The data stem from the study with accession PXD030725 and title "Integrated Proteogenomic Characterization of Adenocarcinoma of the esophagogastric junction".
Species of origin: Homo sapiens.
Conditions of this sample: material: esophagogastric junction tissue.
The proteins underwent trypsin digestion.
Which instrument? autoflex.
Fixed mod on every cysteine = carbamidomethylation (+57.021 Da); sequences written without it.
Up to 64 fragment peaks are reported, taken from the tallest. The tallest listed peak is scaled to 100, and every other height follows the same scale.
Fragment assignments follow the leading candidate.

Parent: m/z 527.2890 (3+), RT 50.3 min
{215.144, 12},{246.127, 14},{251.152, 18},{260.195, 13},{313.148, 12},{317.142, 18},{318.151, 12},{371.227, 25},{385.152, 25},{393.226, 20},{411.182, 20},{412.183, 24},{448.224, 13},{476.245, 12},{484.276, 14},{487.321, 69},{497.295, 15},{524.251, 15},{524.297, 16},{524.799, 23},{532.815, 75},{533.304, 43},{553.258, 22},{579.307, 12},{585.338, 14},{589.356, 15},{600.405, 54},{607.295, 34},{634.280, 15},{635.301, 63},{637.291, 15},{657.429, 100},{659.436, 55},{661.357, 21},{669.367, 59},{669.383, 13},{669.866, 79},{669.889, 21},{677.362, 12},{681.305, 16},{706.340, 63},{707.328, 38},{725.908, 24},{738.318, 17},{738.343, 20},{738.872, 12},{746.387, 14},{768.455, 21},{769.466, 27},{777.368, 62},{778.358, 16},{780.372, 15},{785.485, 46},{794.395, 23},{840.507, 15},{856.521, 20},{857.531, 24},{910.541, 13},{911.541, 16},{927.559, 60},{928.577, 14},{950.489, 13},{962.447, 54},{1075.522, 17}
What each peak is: 260.195 is y2 +LK, 487.321 is y4 +VQ, 600.405 is y5 +L, 657.429 is y6 +G, 785.485 is y7 +Q, 856.521 is y8 +A, 927.559 is y9 +A, 532.815 is y10++ +H, 589.356 is y11++ +L, 669.367 is y12++ +C, 725.908 is y13++ +L, 484.276 is y13+++, 371.227 is y3-NH3, 768.455 is y7-NH3, 910.541 is y9-NH3, 524.297 is y10-NH3++, 385.152 is b3-H2O, 635.301 is b5-H2O, 318.151 is b5-H2O++, 777.368 is b7-H2O, 962.447 is b9-H2O, 1075.522 is b10-H2O, 393.226 is int LHAA, 411.182 is int CLH, 669.866 is y12++ isotope
Sequences that fit:
#1 ELCLHAAQGLVQLK: 99%
Molecular formula: C69H118N20O20S
Calculated monoisotopic mass: 1578.8552 Da
Mass error: -6.3 ppm
Bonds covered: 11 of 13
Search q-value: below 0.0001
Taxon: Homo sapiens